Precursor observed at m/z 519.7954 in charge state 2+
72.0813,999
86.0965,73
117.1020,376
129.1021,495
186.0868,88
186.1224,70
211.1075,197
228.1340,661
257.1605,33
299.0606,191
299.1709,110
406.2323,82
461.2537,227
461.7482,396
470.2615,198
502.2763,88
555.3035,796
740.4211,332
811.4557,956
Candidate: VQAGKPWPR - very high
Mods: none; Theoretical neutral mass: 1037.5770 Da; Error: -0.8 ppm; Bond coverage: 4 of 8; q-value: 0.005; Observed mass: 1037.576 Da; Residues the ladder does not order: G4-K5, P6-R9
Annotation: y4 (555.3035) | y6 +GK (740.4211) | y7 +A (811.4557) | y7²⁺ (406.2323) | y8²⁺ +Q (470.2615) | b2 +VQ (228.1340) | b3 +A (299.1709) | y8-NH3²⁺ (461.7482) | b2-NH3 (211.1075) | internal GK (186.1224) | internal AGK (257.1605) | immonium V (72.0813)

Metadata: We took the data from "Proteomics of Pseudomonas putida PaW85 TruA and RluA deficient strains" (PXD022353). The biological source of the sample is Pseudomonas putida KT2440. Recorded for this sample: strain: PaW85 (KT2440 isogenic); material: whole cells; genotype: wild type; medium: M9 glucose + casamino acids; time: mid-log phase. The proteins were cleaved with trypsin. Measured on LTQ Orbitrap XL.